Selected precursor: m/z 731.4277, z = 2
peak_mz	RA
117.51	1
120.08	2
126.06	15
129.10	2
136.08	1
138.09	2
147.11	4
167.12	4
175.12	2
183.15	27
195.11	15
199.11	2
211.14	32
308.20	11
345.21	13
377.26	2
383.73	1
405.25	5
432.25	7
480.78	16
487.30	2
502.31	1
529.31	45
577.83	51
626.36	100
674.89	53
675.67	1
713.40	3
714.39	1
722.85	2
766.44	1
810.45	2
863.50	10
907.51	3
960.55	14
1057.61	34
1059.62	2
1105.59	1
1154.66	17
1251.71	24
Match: LPPPPPPPPVQPTK
Chance of being right: 99%
Formula: C71H112N16O17; Calculated mass: 1460.8391 Da; Mass error: +1.2 ppm; Matched intensity: 92%; Bond coverage: 9 of 13; Protein: Uncharacterized protein (WBGene00113968, A0A2A6BKQ8); Residues: 233-246; Protein's organism: Pristionchus pacificus; Precursor neutral mass: 1460.841 Da; Stretches of unproven order: P8-Q11, P12-T13
Assignments:
129.10  y1-H2O
147.11  y1
167.12  internal PP-CO
183.15  a2
195.11  internal PP
199.11  internal PT
211.14  b2
308.20  b3
345.21  y3
377.26  a4
383.73  y7(2+)
405.25  b4
432.25  y8(2+)
480.78  y9(2+)
502.31  b5
529.31  y10(2+)
577.83  y11(2+)
626.36  y12(2+)
674.89  y13(2+)
766.44  y7
863.50  y8
960.55  y9
1057.61  y10
1154.66  y11
1251.71  y12

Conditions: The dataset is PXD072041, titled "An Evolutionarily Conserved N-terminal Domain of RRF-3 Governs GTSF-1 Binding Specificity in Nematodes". The study's record names Caenorhabditis briggsae and Pristionchus pacificus. Digestion enzyme: trypsin. Spectra were recorded on Q Exactive Plus using HCD fragmentation.